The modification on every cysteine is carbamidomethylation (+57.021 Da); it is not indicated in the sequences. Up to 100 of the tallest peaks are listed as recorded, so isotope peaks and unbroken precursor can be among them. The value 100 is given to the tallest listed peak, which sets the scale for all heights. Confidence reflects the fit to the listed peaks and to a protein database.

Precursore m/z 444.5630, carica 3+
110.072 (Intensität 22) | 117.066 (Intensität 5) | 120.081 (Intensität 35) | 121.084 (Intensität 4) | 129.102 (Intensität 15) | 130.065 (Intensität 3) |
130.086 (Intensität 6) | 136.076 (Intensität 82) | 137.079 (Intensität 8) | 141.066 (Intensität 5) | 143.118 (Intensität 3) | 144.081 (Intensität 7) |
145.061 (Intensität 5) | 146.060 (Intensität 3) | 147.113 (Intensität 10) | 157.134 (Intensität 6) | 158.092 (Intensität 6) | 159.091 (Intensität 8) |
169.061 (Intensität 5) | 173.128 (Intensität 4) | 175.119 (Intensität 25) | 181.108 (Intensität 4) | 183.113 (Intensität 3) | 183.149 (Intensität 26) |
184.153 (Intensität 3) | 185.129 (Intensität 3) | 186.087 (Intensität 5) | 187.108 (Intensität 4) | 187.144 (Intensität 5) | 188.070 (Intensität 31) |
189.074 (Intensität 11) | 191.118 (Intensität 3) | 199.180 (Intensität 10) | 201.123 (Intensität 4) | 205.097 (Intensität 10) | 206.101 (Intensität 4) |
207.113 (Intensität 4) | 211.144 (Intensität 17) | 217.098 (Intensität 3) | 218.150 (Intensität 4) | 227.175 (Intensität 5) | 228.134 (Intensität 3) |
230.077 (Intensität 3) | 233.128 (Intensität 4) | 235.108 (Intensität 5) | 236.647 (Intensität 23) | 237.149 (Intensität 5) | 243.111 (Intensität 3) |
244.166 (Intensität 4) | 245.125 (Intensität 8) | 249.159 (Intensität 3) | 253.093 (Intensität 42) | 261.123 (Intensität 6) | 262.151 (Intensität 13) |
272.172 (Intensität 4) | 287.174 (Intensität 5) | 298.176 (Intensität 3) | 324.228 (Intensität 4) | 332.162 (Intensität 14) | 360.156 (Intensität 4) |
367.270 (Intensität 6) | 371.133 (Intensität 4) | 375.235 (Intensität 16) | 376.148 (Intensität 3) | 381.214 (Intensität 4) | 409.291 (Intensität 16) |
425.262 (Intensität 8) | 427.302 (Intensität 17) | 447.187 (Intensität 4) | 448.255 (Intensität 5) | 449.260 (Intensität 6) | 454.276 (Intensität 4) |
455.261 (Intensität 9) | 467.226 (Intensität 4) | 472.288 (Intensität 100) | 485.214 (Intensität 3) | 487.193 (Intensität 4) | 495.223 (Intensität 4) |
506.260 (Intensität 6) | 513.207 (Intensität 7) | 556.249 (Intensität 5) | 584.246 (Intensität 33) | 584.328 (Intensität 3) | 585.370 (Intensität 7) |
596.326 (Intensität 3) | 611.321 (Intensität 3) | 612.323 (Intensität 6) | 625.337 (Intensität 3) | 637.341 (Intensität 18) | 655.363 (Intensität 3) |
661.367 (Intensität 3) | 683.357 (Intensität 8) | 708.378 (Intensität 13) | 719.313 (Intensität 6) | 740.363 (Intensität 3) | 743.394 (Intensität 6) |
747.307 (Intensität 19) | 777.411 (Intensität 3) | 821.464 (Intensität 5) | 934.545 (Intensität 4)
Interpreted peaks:
175.119  y1
262.151  y2
375.235  y3
472.288  y4
236.647  y4(2+)
585.370  y5
253.093  b2
513.207  b4
584.246  b5
747.307  b6
158.092  y1-17
245.125  y2-17
454.276  y4-18
455.261  y4-17
228.134  y4-17(2+)
485.214  a4
556.249  a5
719.313  a6
173.128  int(LS-28)
183.113  int(LS-18)
183.149  int(LP-28)
201.123  int(LS)
207.113  int(YA-28)
211.144  int(LP)
233.128  int(PY-28)
235.108  int(YA)
261.123  int(PY)
298.176  int(PLS)
324.228  int(LPL)
332.162  int(PYA)
376.148  int(DPY)
447.187  int(DPYA)
495.223  int(PYAY)
110.072  imm(H)
136.076  imm(Y)
137.079  imm(Y) M+1
184.153  int(LP-28) M+1
237.149  y4(2+) M+1
Candidates:
1) HDPYAYLPLSR (0.99)
Molecular formula: C62H90N16O17 | Calculated monoisotopic mass: 1330.6670 Da | Bonds covered: 8 of 10 | Precursor neutral mass: 1330.667 Da | Residues whose order the peaks leave open: H1-D2, P3-Y4

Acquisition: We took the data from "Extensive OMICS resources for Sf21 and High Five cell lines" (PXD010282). The study covers Spodoptera frugiperda and Trichoplusia ni. Conditions of this sample: strain: Sf21; material: cells; extract: tryptic peptides, high pH reversed-phase prefractionated; method: MaxQuant Andromeda peak list, HCD FTMS. Protease: trypsin. Where isotope peaks gave a fragment's charge, it was converted to its singly charged m/z.